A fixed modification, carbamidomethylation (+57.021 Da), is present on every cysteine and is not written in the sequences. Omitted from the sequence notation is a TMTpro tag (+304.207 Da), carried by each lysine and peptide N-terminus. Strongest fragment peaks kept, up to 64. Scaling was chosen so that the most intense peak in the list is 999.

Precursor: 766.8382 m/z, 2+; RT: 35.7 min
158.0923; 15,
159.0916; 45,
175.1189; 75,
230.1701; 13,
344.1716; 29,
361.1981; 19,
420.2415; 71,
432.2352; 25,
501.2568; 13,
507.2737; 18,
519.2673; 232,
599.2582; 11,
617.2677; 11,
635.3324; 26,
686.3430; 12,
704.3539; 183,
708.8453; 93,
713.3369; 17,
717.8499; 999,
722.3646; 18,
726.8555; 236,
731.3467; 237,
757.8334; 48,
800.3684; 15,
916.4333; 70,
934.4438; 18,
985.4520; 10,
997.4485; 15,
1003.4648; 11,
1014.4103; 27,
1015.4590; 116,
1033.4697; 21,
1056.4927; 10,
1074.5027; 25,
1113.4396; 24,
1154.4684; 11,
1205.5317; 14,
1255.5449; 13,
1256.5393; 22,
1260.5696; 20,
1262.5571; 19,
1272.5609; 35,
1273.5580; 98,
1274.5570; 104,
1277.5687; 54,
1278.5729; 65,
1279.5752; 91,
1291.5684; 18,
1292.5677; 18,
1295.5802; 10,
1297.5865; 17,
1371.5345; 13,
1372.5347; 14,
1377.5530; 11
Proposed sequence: DSQS[Phospho]PDSAWR
Estimated probability: 0.99
Also possible: none in contention
Molecular formula: C55[13C]7H95N16[15N]2O25P
Calculated monoisotopic mass: 1531.6629 Da
Error: -0.7 ppm
Intensity explained: 68%
Peak identities: y1-NH3 (158.0923), imm(W) (159.0916), y1 (175.1189), y2-NH3 (344.1716), y2 (361.1981), b1 (420.2415), y3 (432.2352), y4-H2O (501.2568), b2 (507.2737), y4 (519.2673), y5-NH3 (617.2677), b3 (635.3324), b4-H3PO4 (704.3539), y6-H2O (713.3369), precursor-H3PO4++ (717.8499), y6 (731.3467), precursor-H2O++ (757.8334), y7-H3PO4 (800.3684), b6-H3PO4 (916.4333), b7-H3PO4 (1003.4648), b6 (1014.4103), y9-H3PO4 (1015.4590), b8-H3PO4 (1074.5027), y9 (1113.4396), b8-H2O (1154.4684)

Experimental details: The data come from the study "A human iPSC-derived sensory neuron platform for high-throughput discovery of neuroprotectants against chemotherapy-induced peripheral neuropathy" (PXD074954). The material is from Homo sapiens. The study builds a human iPSC-derived sensory neuron model of paclitaxel-induced axon degeneration and screens kinase inhibitors for neuroprotection, identifying STE20 kinases (MAP4K4, MINK1, TNIK) as targets. This dataset holds the 24 high-pH reversed-phase fractions of one TMTpro 18plex phosphoproteome multiplex, in which the compared conditions are mixed within each run. Experimental condition: run type: fraction series; extract: Fe-NTA phosphopeptide enrichment; fraction: 7. Digestion of the proteins employed trypsin. Measured on Orbitrap Ascend (HCD).